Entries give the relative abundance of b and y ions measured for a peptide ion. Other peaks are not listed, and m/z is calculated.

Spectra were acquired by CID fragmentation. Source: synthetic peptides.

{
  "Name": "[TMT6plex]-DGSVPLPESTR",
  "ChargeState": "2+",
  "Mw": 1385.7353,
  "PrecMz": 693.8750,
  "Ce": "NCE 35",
  "moz": [276.17, 345.20, 363.20, 402.22, 489.25, 493.27, 588.32, 589.29, 702.38, 798.46, 799.43, 898.50, 985.53, 1024.55, 1042.55, 1111.58, 1212.63],
  "I": [1, 69, 17, 3, 23, 2, 38, 22, 1, 36, 60, 6, 4, 18, 100, 4, 4],
  "label": ["y(2)", "b(1)", "y(3)", "b(2)", "b(3)", "y(9) 2+", "b(4)", "y(5)", "y(6)", "b(6)", "y(7)", "y(8)", "y(9)", "b(8)", "y(10)", "b(9)", "b(10)"]
}

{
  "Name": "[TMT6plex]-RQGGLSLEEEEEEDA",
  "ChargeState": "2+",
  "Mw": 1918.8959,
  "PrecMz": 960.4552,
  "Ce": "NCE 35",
  "moz": [386.27, 463.17, 471.29, 535.81, 600.33, 628.37, 664.85, 729.38, 741.46, 793.90, 828.49, 850.29, 858.42, 915.93, 941.57, 1070.62, 1199.66, 1328.70, 1457.74],
  "I": [1, 1, 1, 4, 7, 2, 11, 12, 3, 18, 3, 1, 17, 100, 3, 7, 4, 4, 2],
  "label": ["b(1)", "y(4)", "b(7) 2+", "b(8) 2+", "b(9) 2+", "b(4)", "b(10) 2+", "b(11) 2+", "b(5)", "b(12) 2+", "b(6)", "y(7)", "b(13) 2+", "b(14) 2+", "b(7)", "b(8)", "b(9)", "b(10)", "b(11)"]
}

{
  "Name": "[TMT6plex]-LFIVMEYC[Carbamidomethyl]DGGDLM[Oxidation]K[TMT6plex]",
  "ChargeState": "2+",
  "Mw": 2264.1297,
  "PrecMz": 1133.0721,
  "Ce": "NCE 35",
  "moz": [343.25, 376.28, 490.32, 523.31, 603.41, 636.40, 652.30, 702.48, 716.82, 751.42, 782.34, 808.44, 831.87, 833.52, 865.47, 888.41, 961.95, 962.56, 980.49, 1140.52, 1285.65, 1303.59, 1400.68, 1432.63, 1457.70, 1514.72, 1563.67, 1629.75, 1662.74, 1742.83, 1775.82, 1889.87, 1922.89],
  "I": [17, 29, 54, 26, 60, 29, 17, 83, 6, 3, 3, 6, 6, 46, 71, 9, 71, 100, 20, 6, 23, 43, 94, 20, 9, 6, 34, 43, 23, 9, 9, 6, 11],
  "label": ["b(1)", "y(1)", "b(2)", "y(2)", "b(3)", "y(3)", "y(9) 2+", "b(4)", "y(10) 2+", "y(4)", "y(11) 2+", "y(5)", "y(12) 2+", "b(5)", "y(6)", "y(13) 2+", "y(14) 2+", "b(6)", "y(7)", "y(8)", "b(8)", "y(9)", "b(9)", "y(10)", "b(10)", "b(11)", "y(11)", "b(12)", "y(12)", "b(13)", "y(13)", "b(14)", "y(14)"]
}

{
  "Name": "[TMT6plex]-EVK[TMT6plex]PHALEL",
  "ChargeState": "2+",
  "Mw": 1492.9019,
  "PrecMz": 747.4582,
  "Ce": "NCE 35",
  "moz": [359.21, 458.28, 525.33, 560.85, 568.36, 582.32, 617.39, 679.38, 681.91, 815.54, 1036.64, 1049.65, 1135.70],
  "I": [5, 3, 34, 53, 1, 2, 53, 11, 100, 21, 4, 1, 5],
  "label": ["b(1)", "b(2)", "b(5) 2+", "b(6) 2+", "y(8) 2+", "y(5)", "b(7) 2+", "y(6)", "b(8) 2+", "b(3)", "y(7)", "b(5)", "y(8)"]
}

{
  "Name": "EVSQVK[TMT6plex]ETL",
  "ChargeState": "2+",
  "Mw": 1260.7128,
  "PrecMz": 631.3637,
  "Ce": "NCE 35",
  "moz": [229.12, 233.15, 316.15, 360.23, 362.19, 409.76, 444.21, 450.77, 473.79, 515.29, 517.31, 543.28, 565.82, 566.84, 719.45, 818.52, 900.54, 946.58, 1029.58, 1033.61],
  "I": [3, 5, 6, 2, 3, 4, 7, 8, 5, 28, 36, 24, 100, 13, 34, 11, 8, 4, 5, 8],
  "label": ["b(2)", "y(2)", "b(3)", "y(4) 2+", "y(3)", "y(5) 2+", "b(4)", "b(6) 2+", "y(6) 2+", "b(7) 2+", "y(7) 2+", "b(5)", "b(8) 2+", "y(8) 2+", "y(4)", "y(5)", "b(6)", "y(6)", "b(7)", "y(7)"]
}

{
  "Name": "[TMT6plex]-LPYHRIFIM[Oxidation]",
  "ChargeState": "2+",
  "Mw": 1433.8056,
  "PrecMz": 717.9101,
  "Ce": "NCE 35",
  "moz": [279.14, 343.25, 416.73, 440.31, 448.77, 505.31, 539.29, 546.79, 578.85, 603.37, 635.39, 695.39, 740.43, 832.45, 896.53, 995.51, 1009.61, 1092.57, 1156.68, 1269.77],
  "I": [2, 59, 1, 8, 10, 6, 1, 6, 22, 6, 51, 5, 3, 4, 2, 2, 1, 100, 2, 2],
  "label": ["y(2)", "b(1)", "y(6) 2+", "b(2)", "b(5) 2+", "b(6) 2+", "y(4)", "y(8) 2+", "b(7) 2+", "b(3)", "b(8) 2+", "y(5)", "b(4)", "y(6)", "b(5)", "y(7)", "b(6)", "y(8)", "b(7)", "b(8)"]
}

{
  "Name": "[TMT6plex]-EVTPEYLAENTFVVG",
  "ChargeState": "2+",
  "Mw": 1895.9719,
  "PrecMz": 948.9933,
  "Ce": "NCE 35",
  "moz": [458.28, 559.33, 656.38, 765.38, 785.42, 836.41, 1061.57, 1132.61, 1261.65, 1338.66, 1375.69, 1476.74, 1623.81],
  "I": [40, 80, 40, 20, 60, 40, 100, 80, 80, 40, 20, 20, 20],
  "label": ["b(2)", "b(3)", "b(4)", "y(7)", "b(5)", "y(8)", "b(7)", "b(8)", "b(9)", "y(12)", "b(10)", "b(11)", "b(12)"]
}

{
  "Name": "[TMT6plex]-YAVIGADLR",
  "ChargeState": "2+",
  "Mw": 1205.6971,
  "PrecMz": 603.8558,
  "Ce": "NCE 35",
  "moz": [175.12, 288.20, 393.23, 464.27, 531.29, 563.34, 644.37, 676.42, 733.44, 743.44, 804.48, 814.48, 919.51, 1032.59],
  "I": [2, 85, 5, 11, 2, 10, 3, 9, 3, 8, 3, 6, 100, 3],
  "label": ["y(1)", "y(2)", "b(1)", "b(2)", "y(5)", "b(3)", "y(6)", "b(4)", "b(5)", "y(7)", "b(6)", "y(8)", "b(7)", "b(8)"]
}